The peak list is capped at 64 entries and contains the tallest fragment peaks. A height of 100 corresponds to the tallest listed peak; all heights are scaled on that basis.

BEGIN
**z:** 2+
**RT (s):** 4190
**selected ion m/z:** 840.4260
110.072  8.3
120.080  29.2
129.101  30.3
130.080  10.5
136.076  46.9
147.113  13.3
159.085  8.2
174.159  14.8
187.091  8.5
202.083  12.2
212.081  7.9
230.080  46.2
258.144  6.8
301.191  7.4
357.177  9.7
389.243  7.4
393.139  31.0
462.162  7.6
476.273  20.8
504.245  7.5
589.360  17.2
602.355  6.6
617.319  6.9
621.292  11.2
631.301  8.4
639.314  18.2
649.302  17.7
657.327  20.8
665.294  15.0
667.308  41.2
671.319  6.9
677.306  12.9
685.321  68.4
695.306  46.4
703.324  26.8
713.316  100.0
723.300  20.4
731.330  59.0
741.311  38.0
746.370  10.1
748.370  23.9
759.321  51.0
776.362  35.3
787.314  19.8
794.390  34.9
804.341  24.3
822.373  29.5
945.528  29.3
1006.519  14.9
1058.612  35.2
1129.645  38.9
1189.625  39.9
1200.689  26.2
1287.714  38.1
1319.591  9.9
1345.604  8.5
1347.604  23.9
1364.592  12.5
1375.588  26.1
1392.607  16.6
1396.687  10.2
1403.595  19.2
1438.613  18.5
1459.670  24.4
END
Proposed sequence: NDYSAALDQLLSLEK
Certainty: very high
Alternative assignments: none close
Molecular formula: C73H118N18O27 | Calculated mass: 1678.8414 Da | Mass error: -2.3 ppm | Bonds covered: 10 of 14 | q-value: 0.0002 | Measured neutral mass: 1678.837 Da | Order not shown by the fragments: N1-D2, D8-L10, L13-E14
Fragment ions:
mz,ion
147.113,y1
389.243,y3
476.273,y4
589.360,y5
945.528,y8
1058.612,y9
1129.645,y10
1200.689,y11
1287.714,y12
230.080,b2
393.139,b3
129.101,y1-H2O
258.144,y2-H2O
462.162,b4-H2O
202.083,a2
357.177,internal-LDQ
136.076,imm. Y

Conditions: The protein sample was treated with trypsin for digestion.